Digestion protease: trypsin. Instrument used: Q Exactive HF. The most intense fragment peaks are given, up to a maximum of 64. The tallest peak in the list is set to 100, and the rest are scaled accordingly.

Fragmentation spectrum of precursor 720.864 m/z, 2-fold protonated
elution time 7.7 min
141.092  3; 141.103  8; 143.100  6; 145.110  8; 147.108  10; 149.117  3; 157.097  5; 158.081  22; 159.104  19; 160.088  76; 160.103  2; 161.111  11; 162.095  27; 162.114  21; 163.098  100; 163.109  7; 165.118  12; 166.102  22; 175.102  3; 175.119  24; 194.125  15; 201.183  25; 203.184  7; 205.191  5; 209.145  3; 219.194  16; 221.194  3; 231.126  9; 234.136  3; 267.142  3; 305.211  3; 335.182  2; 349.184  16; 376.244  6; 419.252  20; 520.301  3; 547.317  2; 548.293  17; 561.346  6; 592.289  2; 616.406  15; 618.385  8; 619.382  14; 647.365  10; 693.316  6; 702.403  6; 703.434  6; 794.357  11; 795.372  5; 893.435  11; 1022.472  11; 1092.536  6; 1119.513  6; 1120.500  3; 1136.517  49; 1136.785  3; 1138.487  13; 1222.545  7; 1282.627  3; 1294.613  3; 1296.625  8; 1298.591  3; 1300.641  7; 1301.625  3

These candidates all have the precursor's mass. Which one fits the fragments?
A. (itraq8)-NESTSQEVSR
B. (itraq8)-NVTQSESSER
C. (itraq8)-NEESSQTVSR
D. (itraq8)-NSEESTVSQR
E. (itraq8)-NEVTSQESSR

Candidate E, (itraq8)-NEVTSQESSR.

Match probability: 0.99
Interpreted peaks:
mz,ion
175.119,y1+
305.211,intact tag
349.184,y3+
419.252,b1+
520.301,a2+
548.293,b2+
619.382,a3+
647.365,b3+
693.316,y6+
794.357,y7+
893.435,y8+
1022.472,y9+
1092.536,b7+